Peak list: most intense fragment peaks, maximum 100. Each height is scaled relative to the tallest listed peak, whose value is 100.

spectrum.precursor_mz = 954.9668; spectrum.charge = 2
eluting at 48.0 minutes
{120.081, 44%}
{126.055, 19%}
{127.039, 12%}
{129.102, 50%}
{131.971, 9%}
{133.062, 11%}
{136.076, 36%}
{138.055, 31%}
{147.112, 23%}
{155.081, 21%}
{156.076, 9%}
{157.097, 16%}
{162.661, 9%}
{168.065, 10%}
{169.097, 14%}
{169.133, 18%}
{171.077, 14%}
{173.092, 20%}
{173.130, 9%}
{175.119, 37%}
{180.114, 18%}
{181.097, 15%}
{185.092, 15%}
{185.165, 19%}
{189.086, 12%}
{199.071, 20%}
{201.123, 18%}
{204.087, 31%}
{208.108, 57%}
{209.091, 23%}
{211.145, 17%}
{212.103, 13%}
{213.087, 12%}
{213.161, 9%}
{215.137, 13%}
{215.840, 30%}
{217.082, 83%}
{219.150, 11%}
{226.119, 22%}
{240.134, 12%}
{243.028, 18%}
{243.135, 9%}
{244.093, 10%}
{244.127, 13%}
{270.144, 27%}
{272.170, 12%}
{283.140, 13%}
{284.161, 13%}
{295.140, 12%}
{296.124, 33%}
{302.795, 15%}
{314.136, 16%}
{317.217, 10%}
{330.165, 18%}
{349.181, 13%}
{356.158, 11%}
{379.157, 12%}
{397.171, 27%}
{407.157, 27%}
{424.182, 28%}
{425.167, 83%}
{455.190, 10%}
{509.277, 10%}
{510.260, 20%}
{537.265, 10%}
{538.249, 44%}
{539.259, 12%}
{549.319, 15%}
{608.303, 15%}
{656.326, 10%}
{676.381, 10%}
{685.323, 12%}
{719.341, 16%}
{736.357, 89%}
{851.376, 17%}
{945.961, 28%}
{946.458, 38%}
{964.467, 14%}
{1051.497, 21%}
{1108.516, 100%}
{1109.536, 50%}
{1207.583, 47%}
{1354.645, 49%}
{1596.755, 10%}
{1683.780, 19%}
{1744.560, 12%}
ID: QPSEIFVGSIDQGTTSSR (99%)
Modified residues: none
Formula: C80H129N23O31
Monoisotopic mass: 1907.9225 Da
Precursor error: -1.8 ppm
Intensity explained: 60%
Backbone bonds with an ion: 12 of 17
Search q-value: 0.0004
Measured neutral mass: 1907.919 Da
Matched peaks: 175.119 [y1+]; 349.181 [y3+]; 608.303 [y6+]; 736.357 [y7+]; 851.376 [y8+]; 964.467 [y9+]; 1051.497 [y10+]; 1108.516 [y11+]; 1207.583 [y12+]; 1354.645 [y13+]; 1596.755 [y15+]; 226.119 [b2+]; 719.341 [y7-NH3+]; 208.108 [b2-H2O+]; 209.091 [b2-NH3+]; 295.140 [b3-H2O+]; 296.124 [b3-NH3+]; 424.182 [b4-H2O+]; 425.167 [b4-NH3+]; 537.265 [b5-H2O+]; 538.249 [b5-NH3+]; 685.323 [b6-NH3+]; 945.961 [parent-H2O++]; 946.458 [parent-NH3++]; 129.102 [internal-VG-CO]; 157.097 [internal-VG]; 171.077 [internal-TS-H2O]; 173.130 [internal-SI-CO]; 185.092 [internal-PS]; 189.086 [internal-TS]; 199.071 [internal-SE-H2O]; 201.123 [internal-SI]; 215.137 [internal-EI-CO]; 217.082 [internal-SE]; 243.135 [internal-EI]; 244.093 [internal-DQ]; 244.127 [internal-VGS]; 314.136 [internal-PSE]; 330.165 [internal-SEI]; 120.081 [Imm-F]

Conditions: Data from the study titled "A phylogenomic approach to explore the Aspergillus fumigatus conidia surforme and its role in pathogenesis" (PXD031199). Enzyme: trypsin. Instrument | Q Exactive HF.